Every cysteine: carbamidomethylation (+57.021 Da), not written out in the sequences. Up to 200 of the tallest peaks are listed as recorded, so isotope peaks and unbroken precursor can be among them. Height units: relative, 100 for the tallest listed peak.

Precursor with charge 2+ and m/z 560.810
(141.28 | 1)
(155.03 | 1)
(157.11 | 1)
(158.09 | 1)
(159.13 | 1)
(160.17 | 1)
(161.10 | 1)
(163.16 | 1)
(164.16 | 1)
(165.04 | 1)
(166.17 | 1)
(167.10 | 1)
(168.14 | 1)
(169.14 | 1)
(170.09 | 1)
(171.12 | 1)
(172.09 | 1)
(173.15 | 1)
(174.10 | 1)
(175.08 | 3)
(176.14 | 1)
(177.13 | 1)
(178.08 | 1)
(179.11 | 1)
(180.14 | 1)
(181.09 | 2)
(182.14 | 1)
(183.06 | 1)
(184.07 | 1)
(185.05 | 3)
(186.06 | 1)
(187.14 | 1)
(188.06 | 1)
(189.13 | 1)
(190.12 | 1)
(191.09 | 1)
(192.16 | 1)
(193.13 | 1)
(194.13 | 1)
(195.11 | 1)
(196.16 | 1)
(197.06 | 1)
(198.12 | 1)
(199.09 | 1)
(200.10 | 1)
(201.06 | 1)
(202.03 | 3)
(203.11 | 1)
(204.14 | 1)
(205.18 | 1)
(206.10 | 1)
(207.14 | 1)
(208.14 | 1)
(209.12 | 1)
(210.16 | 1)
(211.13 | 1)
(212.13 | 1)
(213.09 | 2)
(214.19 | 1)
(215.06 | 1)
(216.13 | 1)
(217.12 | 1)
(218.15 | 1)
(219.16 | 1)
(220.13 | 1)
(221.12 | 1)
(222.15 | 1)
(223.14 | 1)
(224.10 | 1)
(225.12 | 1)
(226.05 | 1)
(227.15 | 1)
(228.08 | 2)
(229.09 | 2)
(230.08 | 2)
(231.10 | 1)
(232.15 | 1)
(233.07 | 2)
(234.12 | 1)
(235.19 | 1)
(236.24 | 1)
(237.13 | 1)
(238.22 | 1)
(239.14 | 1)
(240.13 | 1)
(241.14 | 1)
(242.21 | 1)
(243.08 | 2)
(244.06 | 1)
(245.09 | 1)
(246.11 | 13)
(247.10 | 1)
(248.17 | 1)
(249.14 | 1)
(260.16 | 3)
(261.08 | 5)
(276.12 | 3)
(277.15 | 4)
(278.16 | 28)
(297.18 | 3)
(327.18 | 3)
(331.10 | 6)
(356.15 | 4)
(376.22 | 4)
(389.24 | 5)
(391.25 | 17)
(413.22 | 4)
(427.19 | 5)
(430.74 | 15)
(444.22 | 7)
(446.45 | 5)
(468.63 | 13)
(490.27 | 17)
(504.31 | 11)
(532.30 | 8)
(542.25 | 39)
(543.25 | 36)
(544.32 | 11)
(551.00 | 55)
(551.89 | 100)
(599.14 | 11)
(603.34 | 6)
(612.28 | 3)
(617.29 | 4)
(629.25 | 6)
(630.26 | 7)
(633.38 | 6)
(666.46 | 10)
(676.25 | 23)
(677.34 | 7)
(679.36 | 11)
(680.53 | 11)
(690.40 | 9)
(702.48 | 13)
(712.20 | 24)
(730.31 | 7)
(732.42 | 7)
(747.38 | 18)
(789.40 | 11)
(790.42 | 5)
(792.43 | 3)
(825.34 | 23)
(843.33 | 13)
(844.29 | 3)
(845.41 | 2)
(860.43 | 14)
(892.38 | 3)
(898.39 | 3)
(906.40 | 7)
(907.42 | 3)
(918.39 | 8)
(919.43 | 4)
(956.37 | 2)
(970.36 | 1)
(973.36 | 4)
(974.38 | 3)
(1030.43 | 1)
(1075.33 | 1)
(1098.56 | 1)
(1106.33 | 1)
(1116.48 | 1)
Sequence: EMLGGEIIPR[Label:13C(6)] - 99%
PTMs: a heavy SILAC label on R10
Bonds covered: 7 of 9
From protein: DNA damage-binding protein 1 (DDB1, Q16531)
Position in protein: 580-589
Protein's organism: Homo sapiens
Precursor neutral mass: 1119.605 Da
Peak annotations: 278.16 = y(2); 391.25 = y(3); 504.31 = y(4); 633.38 = y(5); 690.40 = y(6); 747.38 = y(7); 860.43 = y(8); 430.74 = y(8)++; 617.29 = b(6); 730.31 = b(7); 843.33 = b(8); 260.16 = y(2)-H2O; 356.15 = b(3)-H2O; 413.22 = b(4)-H2O; 599.14 = b(6)-H2O; 712.20 = b(7)-H2O; 825.34 = b(8)-H2O; 551.89 = prec-H2O++; 844.29 = b(8) isotope

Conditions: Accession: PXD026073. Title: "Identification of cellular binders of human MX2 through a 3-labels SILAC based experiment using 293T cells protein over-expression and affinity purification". The biological source of the sample is Homo sapiens. Conditions of this sample: strain: 293T; material: cell lysate; extract: streptavidin affinity purification. Digestion was done with trypsin. The instrument used was LTQ Orbitrap Velos. MS2 resolution: low (0.5 m/z tolerance).